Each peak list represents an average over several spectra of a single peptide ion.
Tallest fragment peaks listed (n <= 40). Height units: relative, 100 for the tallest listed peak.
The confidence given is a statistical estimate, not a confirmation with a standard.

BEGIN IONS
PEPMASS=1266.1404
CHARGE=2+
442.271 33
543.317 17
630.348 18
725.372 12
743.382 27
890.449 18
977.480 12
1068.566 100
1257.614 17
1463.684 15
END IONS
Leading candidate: SLGVESAVFSSEGNVPGGNLSTPAVR
Certainty: highly likely
Other candidates: n/a
Molecular formula: C108H175N31O39
Share of listed intensity explained: 100%
Bond coverage: 7 of 25
Residues whose order the peaks leave open: S1-V8, S11-V15, P16-L20, P23-R26
Assignments:
* 442.271 = y4
* 543.317 = y5
* 630.348 = y6
* 725.372 = b8-H2O
* 743.382 = b8
* 890.449 = b9
* 977.480 = b10
* 1068.566 = y11
* 1257.614 = p-NH3^2+
* 1463.684 = b15

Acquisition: Sample: Zea mays. Peptides were fragmented with CID.